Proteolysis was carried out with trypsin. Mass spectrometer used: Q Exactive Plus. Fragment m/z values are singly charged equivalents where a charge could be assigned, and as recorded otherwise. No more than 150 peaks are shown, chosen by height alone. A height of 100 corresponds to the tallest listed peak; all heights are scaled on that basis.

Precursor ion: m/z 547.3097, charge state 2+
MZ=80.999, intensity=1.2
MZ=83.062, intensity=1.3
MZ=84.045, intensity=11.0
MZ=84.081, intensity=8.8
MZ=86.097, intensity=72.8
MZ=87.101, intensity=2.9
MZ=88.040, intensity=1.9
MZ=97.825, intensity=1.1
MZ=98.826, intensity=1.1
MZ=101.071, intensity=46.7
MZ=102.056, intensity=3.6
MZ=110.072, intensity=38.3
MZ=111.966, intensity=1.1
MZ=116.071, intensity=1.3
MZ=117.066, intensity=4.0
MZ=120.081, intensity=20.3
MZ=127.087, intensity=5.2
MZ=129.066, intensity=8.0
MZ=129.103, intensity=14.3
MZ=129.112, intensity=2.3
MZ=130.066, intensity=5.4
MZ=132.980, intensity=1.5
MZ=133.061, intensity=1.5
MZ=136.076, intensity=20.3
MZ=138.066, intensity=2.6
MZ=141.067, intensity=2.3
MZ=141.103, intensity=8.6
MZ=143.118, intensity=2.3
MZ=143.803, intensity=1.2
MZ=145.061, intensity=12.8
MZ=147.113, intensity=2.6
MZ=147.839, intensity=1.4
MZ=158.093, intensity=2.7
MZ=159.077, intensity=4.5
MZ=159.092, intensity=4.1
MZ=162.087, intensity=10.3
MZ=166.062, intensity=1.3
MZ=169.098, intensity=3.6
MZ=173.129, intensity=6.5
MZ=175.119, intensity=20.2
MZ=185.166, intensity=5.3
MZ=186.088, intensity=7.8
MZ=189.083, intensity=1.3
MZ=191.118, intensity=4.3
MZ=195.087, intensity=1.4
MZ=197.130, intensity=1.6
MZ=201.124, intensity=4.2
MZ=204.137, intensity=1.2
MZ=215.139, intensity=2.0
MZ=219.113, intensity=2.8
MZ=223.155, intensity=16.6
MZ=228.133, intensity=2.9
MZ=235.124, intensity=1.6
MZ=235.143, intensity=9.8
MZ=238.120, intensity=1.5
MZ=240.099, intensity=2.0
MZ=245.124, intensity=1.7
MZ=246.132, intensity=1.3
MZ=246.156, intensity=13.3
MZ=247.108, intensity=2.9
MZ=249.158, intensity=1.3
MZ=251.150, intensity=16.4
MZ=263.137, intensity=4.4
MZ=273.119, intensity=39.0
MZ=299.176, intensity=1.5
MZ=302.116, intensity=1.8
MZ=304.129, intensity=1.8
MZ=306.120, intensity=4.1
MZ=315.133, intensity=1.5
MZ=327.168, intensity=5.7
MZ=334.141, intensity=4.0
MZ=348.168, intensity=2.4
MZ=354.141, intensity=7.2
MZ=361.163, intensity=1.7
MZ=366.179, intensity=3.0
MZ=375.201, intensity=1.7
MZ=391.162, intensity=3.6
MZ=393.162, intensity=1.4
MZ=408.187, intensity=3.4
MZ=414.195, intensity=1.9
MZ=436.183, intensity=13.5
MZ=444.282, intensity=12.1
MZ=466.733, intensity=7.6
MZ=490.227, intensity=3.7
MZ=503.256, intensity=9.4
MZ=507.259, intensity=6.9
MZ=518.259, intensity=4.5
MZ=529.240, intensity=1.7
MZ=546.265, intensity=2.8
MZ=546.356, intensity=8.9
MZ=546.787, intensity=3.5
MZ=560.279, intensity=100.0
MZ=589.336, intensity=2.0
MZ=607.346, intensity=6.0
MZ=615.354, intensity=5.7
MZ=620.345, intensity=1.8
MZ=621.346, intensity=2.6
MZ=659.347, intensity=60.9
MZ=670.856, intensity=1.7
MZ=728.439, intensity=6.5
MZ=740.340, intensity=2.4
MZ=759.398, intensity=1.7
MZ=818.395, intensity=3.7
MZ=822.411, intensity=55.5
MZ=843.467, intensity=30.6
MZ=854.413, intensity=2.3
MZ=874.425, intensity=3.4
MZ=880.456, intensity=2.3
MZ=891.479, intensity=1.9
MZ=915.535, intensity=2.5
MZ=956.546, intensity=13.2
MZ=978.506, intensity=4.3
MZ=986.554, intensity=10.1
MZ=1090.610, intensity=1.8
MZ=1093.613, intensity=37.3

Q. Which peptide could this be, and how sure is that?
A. HLDLGGGLGVR [0.99]

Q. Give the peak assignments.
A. imm. L/I at 86.097, imm. H at 110.072, precursor at 1093.613, y9 at 843.467, y1 at 175.119, a2 at 223.155, b2 at 251.150, y10 at 956.546, y8 at 728.439, y7 at 615.354, b3 at 366.179, imm. L/I M+1 at 87.101, int LGG at 228.133, y1-NH3 at 158.093, b3-H2O at 348.168, imm. R at 129.112, imm. D at 88.040

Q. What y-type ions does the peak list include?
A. y1, y7, y8, y9 and y10.